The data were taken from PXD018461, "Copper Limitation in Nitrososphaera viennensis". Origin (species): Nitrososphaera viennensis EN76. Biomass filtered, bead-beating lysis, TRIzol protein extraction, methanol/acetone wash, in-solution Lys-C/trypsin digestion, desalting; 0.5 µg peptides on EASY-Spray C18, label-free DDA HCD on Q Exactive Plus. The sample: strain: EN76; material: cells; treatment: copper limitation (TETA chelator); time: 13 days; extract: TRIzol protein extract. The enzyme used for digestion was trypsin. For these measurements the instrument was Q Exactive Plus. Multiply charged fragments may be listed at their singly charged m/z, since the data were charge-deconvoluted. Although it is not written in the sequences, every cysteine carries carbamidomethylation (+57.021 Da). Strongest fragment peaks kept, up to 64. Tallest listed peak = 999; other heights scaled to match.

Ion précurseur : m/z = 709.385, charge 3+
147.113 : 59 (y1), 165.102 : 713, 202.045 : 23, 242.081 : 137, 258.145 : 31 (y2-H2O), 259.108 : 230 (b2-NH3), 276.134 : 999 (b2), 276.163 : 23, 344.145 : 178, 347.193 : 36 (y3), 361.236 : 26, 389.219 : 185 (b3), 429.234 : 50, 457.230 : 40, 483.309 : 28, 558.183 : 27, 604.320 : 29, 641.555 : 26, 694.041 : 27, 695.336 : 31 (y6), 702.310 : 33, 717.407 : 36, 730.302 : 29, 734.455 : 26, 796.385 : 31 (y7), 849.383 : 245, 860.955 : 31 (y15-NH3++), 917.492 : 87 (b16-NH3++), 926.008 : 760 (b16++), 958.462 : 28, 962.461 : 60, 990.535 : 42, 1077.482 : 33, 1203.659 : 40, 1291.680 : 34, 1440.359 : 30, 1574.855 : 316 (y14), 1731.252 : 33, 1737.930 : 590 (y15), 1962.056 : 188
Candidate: FQLYGNLRPIKTYANAEK
ID confidence: 90%
Elemental formula: C98H152N26O27; Matched intensity: 61%; Protein match: Putative isocitrate/isopropylmalate dehydrogenase (icd, A0A060HKT0); Residues: 94-111; Taxon: Nitrososphaera viennensis; Measured neutral mass: 2125.133 Da